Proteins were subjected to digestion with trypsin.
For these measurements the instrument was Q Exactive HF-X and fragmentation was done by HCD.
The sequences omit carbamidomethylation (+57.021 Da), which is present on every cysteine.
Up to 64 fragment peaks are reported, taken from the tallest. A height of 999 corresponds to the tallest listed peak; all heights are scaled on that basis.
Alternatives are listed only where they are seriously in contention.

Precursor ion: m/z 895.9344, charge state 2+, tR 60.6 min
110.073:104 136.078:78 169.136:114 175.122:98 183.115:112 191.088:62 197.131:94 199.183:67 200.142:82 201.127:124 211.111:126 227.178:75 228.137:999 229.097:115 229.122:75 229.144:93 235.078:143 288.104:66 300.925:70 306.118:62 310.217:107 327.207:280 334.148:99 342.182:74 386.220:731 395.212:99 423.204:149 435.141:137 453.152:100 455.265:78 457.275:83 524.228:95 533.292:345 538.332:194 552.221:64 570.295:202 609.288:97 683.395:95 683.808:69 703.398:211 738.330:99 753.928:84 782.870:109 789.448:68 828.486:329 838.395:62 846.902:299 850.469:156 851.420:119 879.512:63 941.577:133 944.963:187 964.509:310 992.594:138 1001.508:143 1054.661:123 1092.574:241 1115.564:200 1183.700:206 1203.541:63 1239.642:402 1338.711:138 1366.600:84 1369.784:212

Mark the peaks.
y1 175.12, y3 386.22, y4 533.29, y6 703.40, y7 850.47, y8 964.51, y9 1092.57, y10 1239.64, y11 1338.71, b3 306.12, b4 453.15, b5 552.22, b3-H2O 288.10, b4-H2O 435.14, a2 191.09, a5 524.23, int SM(ox)V 334.15

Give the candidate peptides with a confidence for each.
1. SMSM(ox)VFQNFGLFPNR, 90%
2. SM(ox)SMVFQNFGLFPNR, 5%
The site of the modification is ambiguous.
Looks chimeric with: VDAHWEIIPQIMAIR (2+), giving b4 423.20, b5 609.29, b6 738.33, y7 828.49, b7 851.42, y8 941.58, y9 1054.66, y10 1183.70, y11 1369.78